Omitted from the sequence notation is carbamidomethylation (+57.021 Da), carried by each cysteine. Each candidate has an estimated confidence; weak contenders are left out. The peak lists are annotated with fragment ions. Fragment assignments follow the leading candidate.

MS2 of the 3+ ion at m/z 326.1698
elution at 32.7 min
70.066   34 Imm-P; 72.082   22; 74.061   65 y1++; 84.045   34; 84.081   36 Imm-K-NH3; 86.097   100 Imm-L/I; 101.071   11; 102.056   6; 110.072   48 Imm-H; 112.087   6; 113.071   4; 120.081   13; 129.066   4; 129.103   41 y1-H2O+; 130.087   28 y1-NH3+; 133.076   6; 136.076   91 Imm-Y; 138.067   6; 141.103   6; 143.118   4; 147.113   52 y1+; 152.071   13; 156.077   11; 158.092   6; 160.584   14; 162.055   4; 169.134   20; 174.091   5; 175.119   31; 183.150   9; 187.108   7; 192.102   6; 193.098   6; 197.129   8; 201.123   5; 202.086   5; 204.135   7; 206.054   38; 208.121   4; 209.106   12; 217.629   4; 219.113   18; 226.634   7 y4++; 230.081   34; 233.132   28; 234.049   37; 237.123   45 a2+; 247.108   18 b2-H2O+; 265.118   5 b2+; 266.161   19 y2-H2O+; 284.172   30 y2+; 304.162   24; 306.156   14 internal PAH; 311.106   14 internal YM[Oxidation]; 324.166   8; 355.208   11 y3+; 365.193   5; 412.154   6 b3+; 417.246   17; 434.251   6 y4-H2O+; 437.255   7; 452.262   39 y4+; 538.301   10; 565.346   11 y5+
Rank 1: TYM[Oxidation]LPAHK, probability 0.99
Elemental formula: C44H69N11O12S | Calculated mass: 975.4848 Da | Mass error: +2.8 ppm | Matched intensity: 58% | Source protein: Vitellogenin-6 (vit-6, P18948) | Taxon: Caenorhabditis elegans

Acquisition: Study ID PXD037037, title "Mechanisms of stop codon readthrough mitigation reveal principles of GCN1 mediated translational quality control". Organisms in this study: Caenorhabditis elegans and Homo sapiens. The peptides come from proteins digested with trypsin. How were the spectra acquired? On Q Exactive HF, using HCD.